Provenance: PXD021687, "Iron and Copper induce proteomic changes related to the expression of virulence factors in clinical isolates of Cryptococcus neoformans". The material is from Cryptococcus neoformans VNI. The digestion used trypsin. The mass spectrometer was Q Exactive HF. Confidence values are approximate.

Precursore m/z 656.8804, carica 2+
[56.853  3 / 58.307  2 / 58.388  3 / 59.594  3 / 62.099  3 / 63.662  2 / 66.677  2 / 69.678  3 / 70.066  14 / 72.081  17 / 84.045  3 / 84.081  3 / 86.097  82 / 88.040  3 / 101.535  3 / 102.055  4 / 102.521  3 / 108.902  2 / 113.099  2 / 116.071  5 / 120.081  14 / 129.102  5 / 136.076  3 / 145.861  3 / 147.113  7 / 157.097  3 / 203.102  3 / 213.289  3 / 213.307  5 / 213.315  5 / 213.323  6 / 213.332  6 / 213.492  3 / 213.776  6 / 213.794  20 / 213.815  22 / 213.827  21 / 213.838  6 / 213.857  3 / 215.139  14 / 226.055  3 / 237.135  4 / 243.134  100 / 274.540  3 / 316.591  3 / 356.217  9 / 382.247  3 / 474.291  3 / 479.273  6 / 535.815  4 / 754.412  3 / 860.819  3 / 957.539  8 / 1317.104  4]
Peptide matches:
  LEIPTWVDIVK | 0.90
Modifications: none
Theoretical neutral mass: 1311.7438 Da
Bonds covered: 4 of 10
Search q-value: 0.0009
Protein match: Small subunit ribosomal protein S19e (CNAG_03000, J9VH03)
Protein positions: 26-36
Protein's organism: Cryptococcus neoformans
Labelled peaks: 70.066 imm(P), 72.081 imm(V), 84.045 imm(E-H2O), 84.081 imm(K-NH3), 86.097 imm(L/I), 88.040 imm(D), 102.055 imm(E), 129.102 y(1)-H2O, 147.113 y(1), 215.139 a(2), 243.134 b(2), 356.217 b(3), 474.291 y(4), 479.273 y(8)^2, 535.815 y(9)^2, 957.539 y(8)